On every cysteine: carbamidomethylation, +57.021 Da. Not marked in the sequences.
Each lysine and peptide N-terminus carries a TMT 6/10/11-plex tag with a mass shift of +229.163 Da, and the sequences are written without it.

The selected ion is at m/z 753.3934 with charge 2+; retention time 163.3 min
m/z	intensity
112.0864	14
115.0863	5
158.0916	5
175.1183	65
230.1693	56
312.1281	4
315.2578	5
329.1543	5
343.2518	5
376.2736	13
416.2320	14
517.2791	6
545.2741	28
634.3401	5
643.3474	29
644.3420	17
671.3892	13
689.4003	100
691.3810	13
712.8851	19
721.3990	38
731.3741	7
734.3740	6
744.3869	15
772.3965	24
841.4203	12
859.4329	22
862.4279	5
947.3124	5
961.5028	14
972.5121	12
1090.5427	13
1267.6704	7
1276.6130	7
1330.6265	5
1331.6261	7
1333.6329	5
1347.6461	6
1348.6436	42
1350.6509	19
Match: GEEVQSISTGNR
Estimated probability: 99%
Modifications: only the fixed ones; Monoisotopic mass: 1504.7684 Da; Mass error: +2.5 ppm; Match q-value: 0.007; Protein match: Flagellar radial spoke protein 1 (RSP1, Q27YU0); Species: Chlamydomonas reinhardtii; Observed mass: 1504.772 Da; Residues the ladder does not order: G1-E2, S8-N11
What each peak is: 112.0864 [imm(R-NH3)]; 158.0916 [y1-NH3]; 175.1183 [y1]; 230.1693 [tag ion]; 329.1543 [y3-NH3]; 416.2320 [b2]; 517.2791 [a3]; 545.2741 [b3]; 644.3420 [b4]; 734.3740 [y7]; 744.3869 [precursor-H2O^2+]; 772.3965 [b5]; 841.4203 [b6-H2O]; 859.4329 [b6]; 862.4279 [y8]; 961.5028 [y9]; 972.5121 [b7]; 1090.5427 [y10]

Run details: Origin (species): Chlamydomonas reinhardtii. Proteolysis: trypsin. Which fragmentation method? HCD.